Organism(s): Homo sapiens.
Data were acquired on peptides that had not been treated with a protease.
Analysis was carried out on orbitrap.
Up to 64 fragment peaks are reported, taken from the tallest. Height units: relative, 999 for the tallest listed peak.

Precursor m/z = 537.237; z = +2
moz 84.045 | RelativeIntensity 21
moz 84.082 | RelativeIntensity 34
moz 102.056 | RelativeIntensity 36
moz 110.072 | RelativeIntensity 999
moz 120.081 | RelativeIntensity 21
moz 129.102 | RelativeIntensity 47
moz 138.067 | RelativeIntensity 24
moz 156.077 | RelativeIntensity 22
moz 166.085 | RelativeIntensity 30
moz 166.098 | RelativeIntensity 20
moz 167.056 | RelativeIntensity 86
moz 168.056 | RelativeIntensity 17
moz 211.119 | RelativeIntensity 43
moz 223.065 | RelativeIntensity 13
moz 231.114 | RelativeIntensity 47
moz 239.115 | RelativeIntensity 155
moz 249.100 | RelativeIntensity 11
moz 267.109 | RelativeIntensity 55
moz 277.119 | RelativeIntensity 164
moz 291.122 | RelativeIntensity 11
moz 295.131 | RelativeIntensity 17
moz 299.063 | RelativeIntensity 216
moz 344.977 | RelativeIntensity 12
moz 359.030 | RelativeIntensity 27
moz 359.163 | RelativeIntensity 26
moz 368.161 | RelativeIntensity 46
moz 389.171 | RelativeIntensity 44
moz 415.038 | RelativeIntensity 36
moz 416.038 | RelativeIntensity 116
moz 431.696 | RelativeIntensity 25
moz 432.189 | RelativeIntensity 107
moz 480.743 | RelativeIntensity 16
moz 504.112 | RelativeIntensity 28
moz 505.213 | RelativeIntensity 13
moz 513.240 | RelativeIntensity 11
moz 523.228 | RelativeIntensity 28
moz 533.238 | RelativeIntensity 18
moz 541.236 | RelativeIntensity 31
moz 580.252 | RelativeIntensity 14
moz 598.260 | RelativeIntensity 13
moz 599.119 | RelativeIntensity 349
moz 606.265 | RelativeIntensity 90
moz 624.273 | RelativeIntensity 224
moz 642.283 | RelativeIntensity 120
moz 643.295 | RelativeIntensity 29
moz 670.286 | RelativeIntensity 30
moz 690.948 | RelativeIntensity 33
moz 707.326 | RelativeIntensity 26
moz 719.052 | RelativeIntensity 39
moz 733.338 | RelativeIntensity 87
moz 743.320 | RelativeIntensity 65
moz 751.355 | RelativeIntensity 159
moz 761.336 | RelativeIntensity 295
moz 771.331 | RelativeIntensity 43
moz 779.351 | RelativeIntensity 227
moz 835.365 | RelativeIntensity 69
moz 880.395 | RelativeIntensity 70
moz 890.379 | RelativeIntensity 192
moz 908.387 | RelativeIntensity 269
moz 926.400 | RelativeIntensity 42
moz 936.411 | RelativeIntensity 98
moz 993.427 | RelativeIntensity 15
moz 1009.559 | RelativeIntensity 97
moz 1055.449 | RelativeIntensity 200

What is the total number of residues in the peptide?
9 amino acid residues.

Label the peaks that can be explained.
166.085	y1
295.131	y2
432.189	y3
533.238	y4
835.365	y7
936.411	y8
239.115	b2
541.236	b5
642.283	b6
779.351	b7
908.387	b8
277.119	y2-H2O
523.228	b5-H2O
624.273	b6-H2O
761.336	b7-H2O
890.379	b8-H2O
211.119	a2
751.355	a7
880.395	a8
249.100	HE-H2O internal
267.109	HE internal
368.161	THE internal
84.045	immonium E-H2O
102.056	immonium E
110.072	immonium H
120.081	immonium F

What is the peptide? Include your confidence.
HTNSTTHEF, probability 99%

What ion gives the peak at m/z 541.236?
m/z 541.236 is labelled b5, which refers to the first 5 residues (HTNST), charge 1+.